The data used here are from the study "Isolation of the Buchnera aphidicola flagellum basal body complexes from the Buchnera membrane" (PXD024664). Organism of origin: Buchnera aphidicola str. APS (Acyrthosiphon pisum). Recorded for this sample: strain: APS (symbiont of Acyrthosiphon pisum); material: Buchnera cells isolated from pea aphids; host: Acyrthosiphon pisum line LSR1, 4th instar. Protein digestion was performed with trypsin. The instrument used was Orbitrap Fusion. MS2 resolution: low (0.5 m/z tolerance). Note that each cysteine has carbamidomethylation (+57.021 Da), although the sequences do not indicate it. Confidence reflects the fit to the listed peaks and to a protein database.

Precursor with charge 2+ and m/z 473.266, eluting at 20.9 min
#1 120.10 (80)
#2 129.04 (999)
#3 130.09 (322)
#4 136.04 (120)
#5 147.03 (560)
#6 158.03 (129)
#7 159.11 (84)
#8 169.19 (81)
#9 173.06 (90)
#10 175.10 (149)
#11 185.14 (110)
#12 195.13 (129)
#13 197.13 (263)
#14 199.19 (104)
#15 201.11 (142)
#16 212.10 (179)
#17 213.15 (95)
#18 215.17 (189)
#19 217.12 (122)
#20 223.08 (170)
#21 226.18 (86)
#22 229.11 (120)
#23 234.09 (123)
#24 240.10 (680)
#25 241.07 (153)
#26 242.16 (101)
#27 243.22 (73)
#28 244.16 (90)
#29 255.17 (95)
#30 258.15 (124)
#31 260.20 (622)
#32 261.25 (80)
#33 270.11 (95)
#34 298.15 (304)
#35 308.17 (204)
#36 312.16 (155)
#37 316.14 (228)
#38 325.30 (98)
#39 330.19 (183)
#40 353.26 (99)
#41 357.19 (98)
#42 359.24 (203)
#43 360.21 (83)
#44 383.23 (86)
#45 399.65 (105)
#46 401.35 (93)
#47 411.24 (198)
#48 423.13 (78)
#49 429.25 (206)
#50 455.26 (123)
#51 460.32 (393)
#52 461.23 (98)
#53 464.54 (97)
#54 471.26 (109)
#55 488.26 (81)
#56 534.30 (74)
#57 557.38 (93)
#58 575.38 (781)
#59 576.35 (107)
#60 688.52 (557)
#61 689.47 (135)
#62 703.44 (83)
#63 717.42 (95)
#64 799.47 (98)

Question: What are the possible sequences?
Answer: EQIDTVIK
Confidence: high

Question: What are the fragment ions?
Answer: [(147.03, "y1"), (260.20, "y2"), (359.24, "y3"), (460.32, "y4"), (575.38, "y5"), (688.52, "y6"), (258.15, "b2"), (799.47, "b7"), (129.04, "y1-H2O"), (557.38, "y5-H2O"), (240.10, "b2-H2O"), (353.26, "b3-H2O"), (464.54, "p-H2O(2+)"), (461.23, "y4 M+1"), (576.35, "y5 M+1"), (689.47, "y6 M+1")]